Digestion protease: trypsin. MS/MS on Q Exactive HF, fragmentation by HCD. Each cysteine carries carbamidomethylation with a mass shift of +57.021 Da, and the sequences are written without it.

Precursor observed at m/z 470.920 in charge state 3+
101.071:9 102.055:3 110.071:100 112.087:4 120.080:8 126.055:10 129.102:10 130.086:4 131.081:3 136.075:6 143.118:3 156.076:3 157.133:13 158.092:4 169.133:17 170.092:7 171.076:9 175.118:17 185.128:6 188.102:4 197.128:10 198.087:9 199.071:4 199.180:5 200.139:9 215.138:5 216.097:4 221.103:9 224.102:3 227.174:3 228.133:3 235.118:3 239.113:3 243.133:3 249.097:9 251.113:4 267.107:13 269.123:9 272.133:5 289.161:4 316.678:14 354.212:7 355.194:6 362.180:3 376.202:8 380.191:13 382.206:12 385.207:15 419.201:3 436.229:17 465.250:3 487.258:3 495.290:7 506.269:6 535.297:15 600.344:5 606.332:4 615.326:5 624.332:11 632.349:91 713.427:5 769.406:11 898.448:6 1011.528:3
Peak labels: y1 +R at 175.118; y2 +N at 289.161; y3 +F at 436.229; y4 +V at 535.297; y5 +P at 632.349; y5²⁺ at 316.678; y6 +H at 769.406; y6²⁺ at 385.207; y7 +E at 898.448; y8 +L at 1011.528; y8²⁺ at 506.269; b2 +QS at 216.097; y1-NH3 at 158.092; y2-NH3 at 272.133; y3-NH3 at 419.201; y5-NH3 at 615.326; b2-H2O at 198.087; b2-NH3 at 199.071; b3-H2O at 269.123; b4-H2O at 382.206; b5-H2O at 495.290; b6-H2O at 624.332; a1 at 101.071; a2 at 188.102; int(AI-CO) at 157.133; int(PV-CO) at 169.133; int(AI) at 185.128; int(PV) at 197.128; int(IL-CO) at 199.180; int(LE-CO) at 215.138; int(IL) at 227.174; int(HP) at 235.118; int(EH-CO) at 239.113; int(LE) at 243.133; int(EH-H2O) at 249.097; int(EH) at 267.107; int(LEH-H2O) at 362.180; int(LEH) at 380.191; immonium E at 102.055; immonium H at 110.071; immonium R-NH3 at 112.087; immonium F at 120.080
Sequence: QSAILEHPVFNR [near certain, 99%]
Elemental formula: C63H99N19O18
Theoretical neutral mass: 1409.7415 Da
Backbone bonds with an ion: 9 of 11
Stretches of unproven order: Q1-S2, A3-I4